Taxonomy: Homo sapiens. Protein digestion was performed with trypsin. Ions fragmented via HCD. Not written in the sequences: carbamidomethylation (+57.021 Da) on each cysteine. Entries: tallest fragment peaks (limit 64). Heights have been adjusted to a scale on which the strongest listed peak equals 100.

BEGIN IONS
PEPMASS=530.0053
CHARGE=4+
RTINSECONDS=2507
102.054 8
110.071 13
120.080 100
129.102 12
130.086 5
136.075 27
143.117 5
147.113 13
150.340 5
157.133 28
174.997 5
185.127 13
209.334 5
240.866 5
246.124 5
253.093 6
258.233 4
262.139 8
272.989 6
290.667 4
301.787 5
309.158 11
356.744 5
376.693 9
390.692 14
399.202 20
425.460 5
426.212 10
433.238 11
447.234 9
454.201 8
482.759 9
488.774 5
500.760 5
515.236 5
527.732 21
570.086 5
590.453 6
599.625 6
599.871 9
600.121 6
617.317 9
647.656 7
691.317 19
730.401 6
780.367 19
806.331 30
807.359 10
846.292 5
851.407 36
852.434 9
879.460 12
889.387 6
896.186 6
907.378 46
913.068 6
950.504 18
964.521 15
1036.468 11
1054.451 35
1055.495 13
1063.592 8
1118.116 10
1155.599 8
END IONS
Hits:
  LAM[+15.9949]ERLYAVFTDYEHDK, 99%
Share of listed intensity explained: 62%; Bonds covered: 12 of 16; Neutral mass: 2115.992 Da
Interpreted peaks:
- immonium E, 102.054
- immonium H, 110.071
- immonium F, 120.080
- y(1)-H2O, 129.102
- y(1)-NH3, 130.086
- immonium Y, 136.075
- y(1), 147.113
- a(2), 157.133
- b(2), 185.127
- int. HD, 253.093
- y(2), 262.139
- b(5)^2, 309.158
- y(3), 399.202
- b(7)^2, 447.234
- y(7)^2, 454.201
- b(8)^2, 482.759
- y(8)^2, 527.732
- b(5), 617.317
- y(5), 691.317
- b(6), 730.401
- y(6), 806.331
- b(14)-NH3^2, 851.407
- y(7)-H2O, 889.387
- y(7), 907.378
- y(8), 1054.451